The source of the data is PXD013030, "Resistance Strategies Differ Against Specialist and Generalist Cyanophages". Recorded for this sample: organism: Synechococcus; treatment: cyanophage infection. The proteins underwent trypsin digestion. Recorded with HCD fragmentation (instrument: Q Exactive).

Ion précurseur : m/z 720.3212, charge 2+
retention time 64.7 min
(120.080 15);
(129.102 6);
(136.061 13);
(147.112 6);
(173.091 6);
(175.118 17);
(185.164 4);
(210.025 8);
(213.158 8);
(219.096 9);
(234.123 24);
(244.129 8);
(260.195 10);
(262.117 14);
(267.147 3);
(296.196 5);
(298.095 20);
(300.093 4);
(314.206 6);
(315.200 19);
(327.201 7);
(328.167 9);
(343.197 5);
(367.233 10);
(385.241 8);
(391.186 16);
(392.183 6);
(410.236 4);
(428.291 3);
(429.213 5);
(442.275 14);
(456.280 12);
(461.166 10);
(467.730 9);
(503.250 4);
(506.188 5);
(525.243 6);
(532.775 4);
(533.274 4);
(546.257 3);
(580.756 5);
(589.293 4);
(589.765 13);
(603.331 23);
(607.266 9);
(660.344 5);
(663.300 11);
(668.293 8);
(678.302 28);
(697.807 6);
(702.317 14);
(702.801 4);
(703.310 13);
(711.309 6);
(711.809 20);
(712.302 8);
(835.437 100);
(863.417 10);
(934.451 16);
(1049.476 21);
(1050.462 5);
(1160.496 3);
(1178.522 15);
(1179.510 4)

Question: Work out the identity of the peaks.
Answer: 175.118 y1, 391.186 y3, 607.266 y5, 678.302 y6, 863.417 y7, 934.451 y8, 467.730 y8++, 1049.476 y9, 525.243 y9++, 1178.522 y10, 589.765 y10++, 663.300 y11++, 262.117 b2, 506.188 b4, 580.756 y10-H2O++, 234.123 a2, 711.309 p-H2O++, 711.809 p-NH3++, 120.080 F immonium

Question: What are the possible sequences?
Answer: NFEDAK[Carbamidomethyl]ATDSER
ID confidence: fairly confident

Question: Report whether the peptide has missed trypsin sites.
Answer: No, none.

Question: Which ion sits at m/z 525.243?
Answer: Assignment for m/z 525.243: y9++, i.e. the last 9 residues (DAKATDSER), charge 2+.

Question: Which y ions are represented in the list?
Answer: y1, y3, y5, y6, y7, y8, y9, y10 and y11.